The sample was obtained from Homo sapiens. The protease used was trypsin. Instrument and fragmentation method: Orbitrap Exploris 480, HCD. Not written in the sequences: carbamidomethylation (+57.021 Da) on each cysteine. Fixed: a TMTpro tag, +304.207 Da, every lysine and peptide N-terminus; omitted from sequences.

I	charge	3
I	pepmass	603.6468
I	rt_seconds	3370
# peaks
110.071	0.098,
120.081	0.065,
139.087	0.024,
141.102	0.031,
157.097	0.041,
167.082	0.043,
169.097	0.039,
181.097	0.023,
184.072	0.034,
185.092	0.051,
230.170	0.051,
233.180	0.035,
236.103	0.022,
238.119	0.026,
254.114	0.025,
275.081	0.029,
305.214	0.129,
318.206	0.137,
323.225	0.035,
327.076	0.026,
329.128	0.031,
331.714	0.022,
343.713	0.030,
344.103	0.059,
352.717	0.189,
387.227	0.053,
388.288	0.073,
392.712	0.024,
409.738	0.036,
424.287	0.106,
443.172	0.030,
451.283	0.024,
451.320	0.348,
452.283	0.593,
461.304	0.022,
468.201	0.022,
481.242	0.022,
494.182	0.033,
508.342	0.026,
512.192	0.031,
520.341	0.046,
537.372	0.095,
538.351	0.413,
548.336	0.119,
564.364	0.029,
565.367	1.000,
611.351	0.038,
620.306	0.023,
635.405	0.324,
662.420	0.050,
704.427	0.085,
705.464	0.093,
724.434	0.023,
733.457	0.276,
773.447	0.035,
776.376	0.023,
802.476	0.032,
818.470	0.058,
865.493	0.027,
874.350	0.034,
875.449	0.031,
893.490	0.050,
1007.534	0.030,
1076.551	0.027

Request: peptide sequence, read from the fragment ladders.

Precursor m/z 603.6468 at 3+ works out to 1807.919 Da neutral mass.

y ions read from the C-terminal end; the starting point is water plus a proton (19.018):
y1 451.320: +432.302 = K(+304.21)
y2 538.351: +87.031 = S
y3 635.405: +97.054 = P
The whole peptide (MH+) lies 1173.52 above the last y ion, matching a gap, not read here

We read the b series from the N-terminus, starting from a proton (1.007):
b1 452.283: +451.276 = F with the terminal +304.21
b2 565.367: +113.084 = L/I
b3 662.420: +97.053 = P
b4 733.457: +71.037 = A
b5 893.490: +160.033 = C(+57.02)
b6 1007.534: +114.044 = N

Across the two ladders, b 1007.534 to the complement of y 635.405: 166.99 = S(+79.97)

FLPACNS[Phospho]PSK is the matched peptide, and its calculated mass is 1807.919 Da. Caveat: nothing in these steps tells L from I.

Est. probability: 99%
What each peak is: 120.08 [imm F]; 141.10 [int. PA-CO]; 157.10 [int. PS-CO]; 167.08 [int. PS-H2O]; 169.10 [int. PA]; 185.09 [int. PS]; 275.08 [int. CN]; 305.21 [tag ion]; 318.21 [y3++]; 329.13 [int. PAC]; 352.72 [y4-H3PO4++]; 409.74 [y5-H3PO4++]; 424.29 [a1]; 443.17 [int. PACN]; 451.32 [y1]; 452.28 [b1]; 520.34 [y2-H2O]; 537.37 [a2]; 538.35 [y2]; 565.37 [b2]; 635.41 [y3]; 662.42 [b3]; 704.43 [y4-H3PO4]; 705.46 [a4]; 733.46 [b4]; 818.47 [y5-H3PO4]; 865.49 [a5]; 893.49 [b5]; 1007.53 [b6]; 1076.55 [b7-H3PO4]